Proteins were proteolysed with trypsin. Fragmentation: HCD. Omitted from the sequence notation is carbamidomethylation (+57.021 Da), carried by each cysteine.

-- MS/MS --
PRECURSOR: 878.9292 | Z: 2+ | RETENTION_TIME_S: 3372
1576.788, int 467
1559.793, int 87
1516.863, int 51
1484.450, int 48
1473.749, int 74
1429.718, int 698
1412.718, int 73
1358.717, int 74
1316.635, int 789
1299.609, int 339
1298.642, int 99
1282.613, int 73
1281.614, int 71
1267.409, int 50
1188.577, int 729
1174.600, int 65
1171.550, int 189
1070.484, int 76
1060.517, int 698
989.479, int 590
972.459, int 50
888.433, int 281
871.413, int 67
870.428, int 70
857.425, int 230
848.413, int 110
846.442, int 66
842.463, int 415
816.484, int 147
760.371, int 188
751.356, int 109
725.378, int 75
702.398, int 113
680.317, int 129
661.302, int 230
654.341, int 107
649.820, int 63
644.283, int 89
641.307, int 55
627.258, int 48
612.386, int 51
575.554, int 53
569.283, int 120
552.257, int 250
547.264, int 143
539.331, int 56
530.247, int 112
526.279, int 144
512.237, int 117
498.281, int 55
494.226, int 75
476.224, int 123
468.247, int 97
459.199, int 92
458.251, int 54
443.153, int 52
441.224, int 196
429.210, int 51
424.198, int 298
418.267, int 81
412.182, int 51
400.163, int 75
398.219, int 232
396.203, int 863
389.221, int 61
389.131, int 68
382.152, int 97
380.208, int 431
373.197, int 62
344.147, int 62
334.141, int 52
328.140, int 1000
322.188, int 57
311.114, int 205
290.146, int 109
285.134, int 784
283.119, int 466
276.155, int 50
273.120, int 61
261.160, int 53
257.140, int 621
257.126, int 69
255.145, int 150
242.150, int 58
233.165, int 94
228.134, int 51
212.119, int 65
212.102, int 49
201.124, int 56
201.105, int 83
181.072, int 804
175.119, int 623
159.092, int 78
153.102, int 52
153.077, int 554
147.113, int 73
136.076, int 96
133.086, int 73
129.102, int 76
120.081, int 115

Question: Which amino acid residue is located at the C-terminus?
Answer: Arginine (R).

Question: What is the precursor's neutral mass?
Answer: 1755.844 Da, i.e. (m/z − 1.00728) × 2.

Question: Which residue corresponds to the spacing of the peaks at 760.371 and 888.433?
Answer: The spacing comes out at 128.062. That corresponds to glutamine (Q), residue mass 128.059.

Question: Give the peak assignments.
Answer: 175.119: y1 +R, 290.146: y2 +D, 476.224: y3 +W, 547.264: y4 +A, 661.302: y5 +N, 760.371: y6 +V, 888.433: y7 +Q, 989.479: y8 +T, 1060.517: y9 +A, 1188.577: y10 +Q, 1316.635: y11 +Q, 1429.718: y12 +L, 1576.788: y13 +F, 181.072: b1 +[+43.0058]-H, 328.140: b2 +F, 441.224: b3 +L, 569.283: b4 +Q, 273.120: y2-NH3, 459.199: y3-NH3, 644.283: y5-NH3, 871.413: y7-NH3, 972.459: y8-NH3, 1171.550: y10-NH3, 1299.609: y11-NH3, 649.820: y11-H2O++, 552.257: b4-NH3, 680.317: b5-NH3, 751.356: b6-NH3, 153.077: a1, 228.134: internal QV, 233.165: internal FL-CO, 242.150: internal LQ, 257.126: internal QQ, 261.160: internal FL, 389.221: internal FLQ, 429.210: internal QQAT, 120.081: immonium F, 159.092: immonium W

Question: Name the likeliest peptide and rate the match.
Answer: [+43.0058]-HFLQQATQVNAWDR 0.99

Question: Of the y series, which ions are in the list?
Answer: y1, y2, y3, y4, y5, y6, y7, y8, y9, y10, y11, y12 and y13.

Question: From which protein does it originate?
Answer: Nuclear pore glycoprotein p62 (NUP62, P37198), residues 350 to 363.